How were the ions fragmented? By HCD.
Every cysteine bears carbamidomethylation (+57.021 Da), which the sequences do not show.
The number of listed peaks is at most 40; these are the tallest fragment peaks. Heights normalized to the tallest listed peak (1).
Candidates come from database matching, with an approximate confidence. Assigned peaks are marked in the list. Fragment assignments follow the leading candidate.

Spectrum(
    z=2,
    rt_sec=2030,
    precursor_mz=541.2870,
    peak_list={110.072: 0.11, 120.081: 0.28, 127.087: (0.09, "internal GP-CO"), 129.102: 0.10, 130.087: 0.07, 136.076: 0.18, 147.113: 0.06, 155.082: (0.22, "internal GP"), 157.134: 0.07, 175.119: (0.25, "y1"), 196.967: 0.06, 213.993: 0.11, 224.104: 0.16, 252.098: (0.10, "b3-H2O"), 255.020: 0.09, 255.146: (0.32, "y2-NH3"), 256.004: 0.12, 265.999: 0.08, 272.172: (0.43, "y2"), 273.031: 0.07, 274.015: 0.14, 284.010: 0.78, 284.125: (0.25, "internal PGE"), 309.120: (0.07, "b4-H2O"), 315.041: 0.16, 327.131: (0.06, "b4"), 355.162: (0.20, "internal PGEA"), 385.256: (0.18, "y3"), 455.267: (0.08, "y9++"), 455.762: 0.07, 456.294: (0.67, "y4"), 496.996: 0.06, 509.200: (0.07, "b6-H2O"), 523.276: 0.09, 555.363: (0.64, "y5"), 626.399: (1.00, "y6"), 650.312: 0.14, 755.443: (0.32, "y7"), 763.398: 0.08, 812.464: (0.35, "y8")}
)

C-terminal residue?
That is arginine (R).

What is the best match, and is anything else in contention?
1. DGPGEAVALPR, probability 0.99

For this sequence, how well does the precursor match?
Against the calculated m/z of 541.2855, the error is +2.8 ppm.

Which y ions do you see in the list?
y1, y2, y3, y4, y5, y6, y7, y8 and y9.

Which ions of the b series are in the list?
b4.